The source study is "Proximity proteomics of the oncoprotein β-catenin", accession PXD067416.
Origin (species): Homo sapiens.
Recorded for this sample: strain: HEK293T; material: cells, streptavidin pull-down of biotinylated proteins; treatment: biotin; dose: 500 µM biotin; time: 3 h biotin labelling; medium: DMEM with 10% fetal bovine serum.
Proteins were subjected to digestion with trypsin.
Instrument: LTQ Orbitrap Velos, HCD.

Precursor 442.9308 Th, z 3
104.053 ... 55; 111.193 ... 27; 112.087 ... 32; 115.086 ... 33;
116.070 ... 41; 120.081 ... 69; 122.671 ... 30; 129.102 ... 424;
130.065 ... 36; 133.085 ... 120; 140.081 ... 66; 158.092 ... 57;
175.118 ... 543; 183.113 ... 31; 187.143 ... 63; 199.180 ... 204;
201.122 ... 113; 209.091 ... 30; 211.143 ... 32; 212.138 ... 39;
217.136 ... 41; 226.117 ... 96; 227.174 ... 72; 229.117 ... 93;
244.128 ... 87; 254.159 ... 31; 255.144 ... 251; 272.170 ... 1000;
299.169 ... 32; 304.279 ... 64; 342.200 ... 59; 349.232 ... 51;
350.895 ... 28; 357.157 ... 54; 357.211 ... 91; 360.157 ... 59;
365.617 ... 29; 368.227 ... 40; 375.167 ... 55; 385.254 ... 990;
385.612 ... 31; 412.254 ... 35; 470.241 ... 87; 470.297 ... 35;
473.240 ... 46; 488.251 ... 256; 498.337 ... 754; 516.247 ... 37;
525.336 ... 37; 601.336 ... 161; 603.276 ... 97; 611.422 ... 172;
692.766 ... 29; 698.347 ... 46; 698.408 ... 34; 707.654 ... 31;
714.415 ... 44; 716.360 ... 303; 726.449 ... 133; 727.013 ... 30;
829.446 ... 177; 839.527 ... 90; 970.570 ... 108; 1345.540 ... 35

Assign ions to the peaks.
y1 +R = 175.12; y2 +P = 272.17; y3 +I = 385.25; y4 +I = 498.34; y5 +L = 611.42; y6 +D = 726.45; y7 +I = 839.53; y8 +M = 970.57; b2 +LD = 229.12; b3 +K = 357.21; b4 +M = 488.25; b5 +I = 601.34; b6 +D = 716.36; b7 +L = 829.45; y1-NH3 = 158.09; y2-H2O = 254.16; y2-NH3 = 255.14; y3-NH3 = 368.23; b4-H2O = 470.24; b6-H2O = 698.35; a2 = 201.12; internal LI-CO = 199.18; internal IP = 211.14; internal LI = 227.17; internal DK = 244.13; internal IDL = 342.20; internal MID = 360.16; internal DKM = 375.17; internal MIDL = 473.24; imm(M) = 104.05; imm(R-NH3) = 112.09

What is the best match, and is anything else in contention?
1. LDKMIDLIIPR, 0.99

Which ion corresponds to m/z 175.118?
At m/z 175.118: y1, corresponding to the last residue (R), charge 1+.